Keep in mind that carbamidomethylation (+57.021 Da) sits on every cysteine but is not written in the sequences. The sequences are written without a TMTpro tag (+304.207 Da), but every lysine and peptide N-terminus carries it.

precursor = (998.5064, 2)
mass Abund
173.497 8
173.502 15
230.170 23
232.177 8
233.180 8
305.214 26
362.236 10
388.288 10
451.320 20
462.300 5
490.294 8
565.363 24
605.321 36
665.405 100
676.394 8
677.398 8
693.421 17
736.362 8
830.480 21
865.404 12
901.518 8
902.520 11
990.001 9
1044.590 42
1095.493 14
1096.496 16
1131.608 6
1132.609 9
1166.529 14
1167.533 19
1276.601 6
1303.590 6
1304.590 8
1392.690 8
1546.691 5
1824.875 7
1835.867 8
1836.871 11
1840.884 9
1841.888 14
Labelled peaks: 451.320 y(1) +K, 565.363 y(2) +N, 693.421 y(3) +Q, 830.480 y(4) +H, 901.518 y(5) +A, 1131.608 y(7) +TE, 362.236 b(1) +G, 490.294 b(2) +Q, 605.321 b(3) +D, 736.362 b(4) +M, 865.404 b(5) +E, 1095.493 b(7) +TE, 1166.529 b(8) +A, 1303.590 b(9) +H, 676.394 y(3)-NH3, 462.300 a(2), 990.001 p-NH3²⁺, 305.214 tag ion, 1096.496 b(7)+i, 1132.609 y(7)+i, 1167.533 b(8)+i, 1304.590 b(9)+i
Interpretation: GQDMETEAHQNK (confident, 99%)
PTMs: only the fixed ones
Formula: C70[13C]14H136N20[15N]4O29S
Calculated monoisotopic mass: 1994.9977 Da
Mass error: +0.3 ppm
Share of listed intensity explained: 50%
Bonds covered: 10 of 11
Organism: Rattus norvegicus
Precursor neutral mass: 1994.998 Da
Stretches of unproven order: T6-E7

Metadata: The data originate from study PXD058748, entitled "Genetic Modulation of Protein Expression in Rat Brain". The biological source of the sample is Rattus norvegicus. Digestion enzyme: trypsin. Spectra from Orbitrap Fusion, fragmentation method HCD.